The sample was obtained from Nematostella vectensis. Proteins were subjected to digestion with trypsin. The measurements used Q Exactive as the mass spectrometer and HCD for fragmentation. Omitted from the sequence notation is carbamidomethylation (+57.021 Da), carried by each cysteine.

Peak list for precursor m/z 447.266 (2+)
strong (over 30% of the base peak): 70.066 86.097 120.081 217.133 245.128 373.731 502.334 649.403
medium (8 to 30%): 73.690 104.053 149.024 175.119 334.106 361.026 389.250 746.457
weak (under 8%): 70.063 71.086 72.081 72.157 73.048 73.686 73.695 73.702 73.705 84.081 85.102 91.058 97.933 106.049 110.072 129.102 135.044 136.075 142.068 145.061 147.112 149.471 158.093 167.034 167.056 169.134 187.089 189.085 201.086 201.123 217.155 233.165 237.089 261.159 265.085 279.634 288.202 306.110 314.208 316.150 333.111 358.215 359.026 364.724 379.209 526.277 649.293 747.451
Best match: FPFLTIR [99%]
Modifications: none | Formula: C45H68N10O9 | Matched intensity: 72% | Backbone bonds with an ion: 6 of 6
Peak annotations: 70.07 is Imm-P; 86.10 is Imm-L/I; 120.08 is Imm-F; 158.09 is y1-NH3; 175.12 is y1; 217.13 is a2; 233.17 is FL-CO internal; 245.13 is b2; 261.16 is FL internal; 288.20 is y2; 358.22 is PFL internal; 364.72 is y6-H2O++; 373.73 is y6++; 389.25 is y3; 502.33 is y4; 649.40 is y5; 746.46 is y6